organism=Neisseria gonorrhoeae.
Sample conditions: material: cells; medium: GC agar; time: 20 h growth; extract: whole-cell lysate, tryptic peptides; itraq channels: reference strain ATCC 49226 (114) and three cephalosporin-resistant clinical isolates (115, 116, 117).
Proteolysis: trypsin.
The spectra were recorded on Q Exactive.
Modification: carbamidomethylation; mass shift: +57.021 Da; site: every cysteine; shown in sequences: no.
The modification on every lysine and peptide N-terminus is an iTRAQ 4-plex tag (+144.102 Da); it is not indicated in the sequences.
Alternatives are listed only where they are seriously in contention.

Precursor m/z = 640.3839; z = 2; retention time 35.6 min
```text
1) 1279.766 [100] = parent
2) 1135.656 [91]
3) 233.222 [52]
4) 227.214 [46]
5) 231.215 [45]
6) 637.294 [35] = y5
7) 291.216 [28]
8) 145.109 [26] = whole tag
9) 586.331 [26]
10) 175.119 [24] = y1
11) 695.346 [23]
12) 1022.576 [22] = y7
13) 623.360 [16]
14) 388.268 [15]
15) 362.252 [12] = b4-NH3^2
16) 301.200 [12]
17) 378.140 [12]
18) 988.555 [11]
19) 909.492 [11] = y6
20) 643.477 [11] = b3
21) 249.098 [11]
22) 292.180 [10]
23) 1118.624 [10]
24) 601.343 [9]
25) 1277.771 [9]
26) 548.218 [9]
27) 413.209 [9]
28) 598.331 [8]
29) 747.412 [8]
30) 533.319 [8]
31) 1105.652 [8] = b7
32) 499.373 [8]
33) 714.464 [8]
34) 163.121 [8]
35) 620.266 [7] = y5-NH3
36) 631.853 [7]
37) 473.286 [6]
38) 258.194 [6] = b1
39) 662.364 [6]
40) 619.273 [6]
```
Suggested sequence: LLKPYSDR
Confidence in the match: 0.99
Mods: only the fixed ones; Chemical formula: C53[13C]6H98N14[15N]2O15; Bonds covered: 4 of 7; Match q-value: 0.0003; Stretches of unproven order: P4-D7
Further peaks fit a co-eluting peptide: FLQEQQAK (2+), giving 291.216 is y1, 533.319 is b3, 662.364 is b4, 747.412 is y5, 988.555 is y7